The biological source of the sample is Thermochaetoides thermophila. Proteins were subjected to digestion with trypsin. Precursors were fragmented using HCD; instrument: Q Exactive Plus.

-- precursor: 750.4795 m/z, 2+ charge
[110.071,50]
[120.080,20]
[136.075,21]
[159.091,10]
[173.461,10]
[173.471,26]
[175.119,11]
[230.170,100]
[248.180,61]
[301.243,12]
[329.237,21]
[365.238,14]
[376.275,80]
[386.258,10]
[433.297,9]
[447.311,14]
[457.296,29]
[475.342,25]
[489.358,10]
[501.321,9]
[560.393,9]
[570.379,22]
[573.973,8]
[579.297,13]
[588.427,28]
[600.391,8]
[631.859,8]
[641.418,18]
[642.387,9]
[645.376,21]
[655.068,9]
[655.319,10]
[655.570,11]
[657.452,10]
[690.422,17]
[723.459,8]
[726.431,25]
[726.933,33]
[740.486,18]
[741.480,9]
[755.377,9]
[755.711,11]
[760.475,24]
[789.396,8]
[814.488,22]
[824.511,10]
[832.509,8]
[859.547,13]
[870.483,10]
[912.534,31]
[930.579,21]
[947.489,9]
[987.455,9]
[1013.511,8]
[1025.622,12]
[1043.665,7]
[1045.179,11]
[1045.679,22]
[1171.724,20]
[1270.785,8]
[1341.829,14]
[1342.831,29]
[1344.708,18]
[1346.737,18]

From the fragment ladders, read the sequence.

The precursor, m/z 750.4795 with charge state 2+, has neutral mass 1498.944 Da.

y series, C-terminal residue first, counted from water plus a proton (19.018):
y1 376.275: +357.257 = K(+229.16)
y2 475.342: +99.067 = V
y3 588.427: +113.085 = L/I
y5 760.475: +172.048 = possibly D + G (order not shown)
y6 859.547: +99.072 = V
y7 930.579: +71.032 = A
y8 1043.665: +113.086 = L/I
y? 1171.724: +128.059 = possibly Q, or A + G (order not shown)
Step from the final y ion to the whole peptide (MH+): 328.23 = V with the terminal +229.16

b ladder, read from the N-terminal end, beginning with a proton (1.007):
b1 329.237: +328.230 = V with the terminal +229.16
b2 386.258: +57.021 = G
b3 457.296: +71.038 = A
b4 570.379: +113.083 = L/I
b5 641.418: +71.039 = A
b6 740.486: +99.068 = V
b8 912.534: +172.048 = possibly D + G (order not shown)
b9 1025.622: +113.088 = L/I
Gap from the last b ion to MH+ - H2O: 456.32 = possibly K(+229.16) + V (order not shown)

Together the steps give [TMT6plex]-VGALAV[172.048]LVK[TMT6plex], with each open stretch written as its mass. Each L may be isoleucine.

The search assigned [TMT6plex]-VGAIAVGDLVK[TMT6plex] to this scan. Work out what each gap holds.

172.048 = GD (calculated 172.048)
Total: 1498.949 Da calculated, 1498.944 Da from the precursor.

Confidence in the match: near certain
Peak assignments: [(230.17, "cleaved tag"), (376.28, "y1"), (912.53, "b8"), (457.30, "b3"), (588.43, "y3"), (475.34, "y2"), (760.48, "y5"), (570.38, "b4"), (329.24, "b1"), (930.58, "y7"), (1171.72, "y10"), (740.49, "b6"), (641.42, "b5"), (859.55, "y6"), (301.24, "a1"), (1025.62, "b9"), (386.26, "b2"), (741.48, "p-H2O++"), (1043.67, "y8")]